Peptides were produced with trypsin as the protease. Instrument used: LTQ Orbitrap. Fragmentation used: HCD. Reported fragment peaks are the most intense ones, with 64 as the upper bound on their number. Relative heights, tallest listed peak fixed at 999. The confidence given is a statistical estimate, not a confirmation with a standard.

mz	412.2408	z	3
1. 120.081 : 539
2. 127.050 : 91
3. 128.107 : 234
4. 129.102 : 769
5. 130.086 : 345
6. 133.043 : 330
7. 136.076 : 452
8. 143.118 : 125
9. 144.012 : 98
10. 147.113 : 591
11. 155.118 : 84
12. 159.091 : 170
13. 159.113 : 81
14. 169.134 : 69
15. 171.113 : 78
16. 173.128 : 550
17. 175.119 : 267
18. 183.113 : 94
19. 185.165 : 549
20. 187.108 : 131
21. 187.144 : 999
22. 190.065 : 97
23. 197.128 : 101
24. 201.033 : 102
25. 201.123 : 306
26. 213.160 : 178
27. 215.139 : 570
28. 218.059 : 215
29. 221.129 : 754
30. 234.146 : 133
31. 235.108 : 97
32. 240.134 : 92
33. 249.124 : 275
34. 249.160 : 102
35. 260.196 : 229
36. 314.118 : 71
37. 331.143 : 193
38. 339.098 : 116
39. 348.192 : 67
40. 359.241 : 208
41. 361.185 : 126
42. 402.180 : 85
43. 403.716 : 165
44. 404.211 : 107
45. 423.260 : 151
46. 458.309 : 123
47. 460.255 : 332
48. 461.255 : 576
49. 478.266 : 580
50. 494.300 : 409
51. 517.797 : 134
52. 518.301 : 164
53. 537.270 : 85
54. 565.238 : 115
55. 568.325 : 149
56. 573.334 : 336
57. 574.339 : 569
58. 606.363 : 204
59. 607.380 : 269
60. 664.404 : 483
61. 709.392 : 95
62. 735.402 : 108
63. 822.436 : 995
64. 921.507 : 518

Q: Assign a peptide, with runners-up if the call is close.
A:
- ISLVSEKPFSK | very strong

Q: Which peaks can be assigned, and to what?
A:
mz,ion
147.113,y1
234.146,y2
478.266,y4
606.363,y5
735.402,y6
822.436,y7
921.507,y8
461.255,y8^2+
517.797,y9^2+
201.123,b2
129.102,y1-18
130.086,y1-17
460.255,y4-18
183.113,b2-18
173.128,a2
120.081,Imm-F
518.301,y9^2+ isotope